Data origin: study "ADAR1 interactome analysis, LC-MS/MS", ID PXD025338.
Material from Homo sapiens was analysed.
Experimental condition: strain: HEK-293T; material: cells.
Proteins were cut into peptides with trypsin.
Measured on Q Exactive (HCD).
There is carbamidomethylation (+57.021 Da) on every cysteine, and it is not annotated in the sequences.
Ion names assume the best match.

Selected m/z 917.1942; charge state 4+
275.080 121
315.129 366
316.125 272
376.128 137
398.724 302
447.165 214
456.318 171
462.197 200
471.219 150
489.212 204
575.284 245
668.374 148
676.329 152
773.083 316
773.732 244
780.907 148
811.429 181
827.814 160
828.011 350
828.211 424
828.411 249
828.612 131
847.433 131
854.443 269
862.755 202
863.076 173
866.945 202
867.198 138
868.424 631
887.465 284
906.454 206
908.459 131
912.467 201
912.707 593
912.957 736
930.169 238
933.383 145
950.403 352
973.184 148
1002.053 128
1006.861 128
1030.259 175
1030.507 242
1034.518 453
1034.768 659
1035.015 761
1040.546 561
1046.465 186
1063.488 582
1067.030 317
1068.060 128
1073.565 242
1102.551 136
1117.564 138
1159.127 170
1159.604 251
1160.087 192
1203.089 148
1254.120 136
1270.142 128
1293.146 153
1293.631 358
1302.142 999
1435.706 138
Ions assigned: b3 at 315.13; internal SNN at 316.13; internal TCN at 376.13; y4 at 456.32; b4 at 462.20; internal PTSNA at 471.22; internal LTCN at 489.21; b5 at 575.28; b6 at 676.33; y24³⁺ at 868.42; b8-NH3 at 933.38; b8 at 950.40; b9-NH3 at 1046.47; b9 at 1063.49; y19²⁺ at 1067.03; y20²⁺ at 1102.55; y22²⁺ at 1203.09; y24-CH4SO²⁺ at 1270.14; y24-NH3²⁺ at 1293.63; y24²⁺ at 1302.14
Putative peptide: NAEFLTCNIPTSNASNNM(+15.99)VTTEKVENGQEPVIK, 90%
PTMs: oxidation on M18
Elemental formula: C153H249N43O57S2
Error: +3.5 ppm
Backbone bonds with an ion: 10 of 32
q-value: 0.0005
Protein's organism: Homo sapiens
Precursor neutral mass: 3664.748 Da
Order taken from the database: N1-E3, C7-N8, P10-T11, S12-N13, S15-E29, P30-K33